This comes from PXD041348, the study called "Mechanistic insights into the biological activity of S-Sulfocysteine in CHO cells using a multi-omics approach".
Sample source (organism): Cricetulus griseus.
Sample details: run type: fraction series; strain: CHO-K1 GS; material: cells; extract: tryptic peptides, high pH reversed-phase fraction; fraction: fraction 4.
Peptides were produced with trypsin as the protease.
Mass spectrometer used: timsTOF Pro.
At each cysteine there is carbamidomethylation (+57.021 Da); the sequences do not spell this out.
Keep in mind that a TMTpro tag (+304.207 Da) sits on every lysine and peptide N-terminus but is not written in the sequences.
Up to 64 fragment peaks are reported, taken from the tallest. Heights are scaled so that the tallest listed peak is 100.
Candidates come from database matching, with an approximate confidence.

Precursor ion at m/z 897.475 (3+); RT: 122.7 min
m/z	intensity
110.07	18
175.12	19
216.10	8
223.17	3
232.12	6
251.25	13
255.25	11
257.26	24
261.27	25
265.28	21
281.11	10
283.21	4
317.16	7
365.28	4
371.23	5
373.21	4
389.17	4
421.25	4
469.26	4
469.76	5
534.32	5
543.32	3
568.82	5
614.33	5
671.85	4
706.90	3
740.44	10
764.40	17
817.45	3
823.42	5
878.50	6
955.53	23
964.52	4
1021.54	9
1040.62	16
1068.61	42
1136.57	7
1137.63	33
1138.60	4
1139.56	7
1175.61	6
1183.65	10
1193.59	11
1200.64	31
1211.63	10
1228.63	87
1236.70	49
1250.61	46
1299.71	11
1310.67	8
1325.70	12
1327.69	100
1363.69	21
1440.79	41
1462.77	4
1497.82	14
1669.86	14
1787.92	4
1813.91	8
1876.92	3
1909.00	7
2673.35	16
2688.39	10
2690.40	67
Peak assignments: y1 +R at 175.12, y3 +VF at 421.25, y7 at 764.40, y9 +SL at 964.52, y10 +G at 1021.54, y11 +D at 1136.57, y12 +G at 1193.59, y13 +G at 1250.61, y14 +I at 1363.69, y15 +V at 1462.77, b4 at 740.44, b6 +TN at 955.53, b7 +L at 1068.61, b8 +C at 1228.63, b9 +V at 1327.69, b10 +I at 1440.79, b11 +G at 1497.82, b13 +GD at 1669.86, b15 +GS at 1813.91, b6-H2O^2 at 469.26, b8-NH3 at 1211.63, b9-NH3 at 1310.67, b16-H2O at 1909.00, a7 at 1040.62, a8 at 1200.64, a9 at 1299.71, parent at 2690.40, int TN at 216.10, H immonium at 110.07
Candidate peptides: {"QHGITNLCVIGGDGSLTGANVFR": "almost certain, 99%"}
Mods: only the fixed ones
Calculated monoisotopic mass: 2689.3931 Da
Explained intensity: 66%
Backbone bonds with an ion: 14 of 22
Precursor neutral mass: 2689.403 Da
Stretches of unproven order: Q1-I4, T5-N6, T17-N20, V21-F22